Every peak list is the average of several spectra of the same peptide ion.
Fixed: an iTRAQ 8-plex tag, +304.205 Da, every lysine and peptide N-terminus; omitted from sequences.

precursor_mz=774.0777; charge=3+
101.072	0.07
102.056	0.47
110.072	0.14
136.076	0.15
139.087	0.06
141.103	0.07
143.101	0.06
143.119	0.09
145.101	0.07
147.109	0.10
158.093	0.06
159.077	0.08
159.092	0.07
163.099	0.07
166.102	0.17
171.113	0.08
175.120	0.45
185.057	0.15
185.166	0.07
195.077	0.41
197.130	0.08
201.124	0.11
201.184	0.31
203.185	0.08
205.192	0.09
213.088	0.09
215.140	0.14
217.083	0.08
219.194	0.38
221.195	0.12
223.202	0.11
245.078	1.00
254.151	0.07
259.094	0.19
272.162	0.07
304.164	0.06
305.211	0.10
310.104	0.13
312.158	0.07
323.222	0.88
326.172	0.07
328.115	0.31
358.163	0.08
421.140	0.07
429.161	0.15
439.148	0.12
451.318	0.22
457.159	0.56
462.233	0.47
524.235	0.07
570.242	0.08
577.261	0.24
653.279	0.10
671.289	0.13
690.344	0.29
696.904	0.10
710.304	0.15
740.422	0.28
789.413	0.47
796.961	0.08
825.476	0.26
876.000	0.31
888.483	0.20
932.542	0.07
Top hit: Q[-17.0265]TDELTGLSSLVVLDSAER - highly likely, 90%
Mods: cyclisation to pyroglutamate on Q1 | Calculated monoisotopic mass: 2319.2112 Da | Bonds covered: 7 of 18 | Protein match: DNA-directed RNA polymerase subunit beta' (rpoC, P0A8T7) | Location: 1049-1067 | Organism: Escherichia coli | Order taken from the database: Q1-L11, S16-A17
Ions assigned: 462.233 = y4; 102.056 = immonium E; 789.413 = y7; 175.120 = y1; 690.344 = y6; 577.261 = y5; 888.483 = y8; 305.211 = tag ion; 158.093 = y1-NH3; 304.164 = y2

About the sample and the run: The sample comes from Escherichia coli. These are HCD spectra.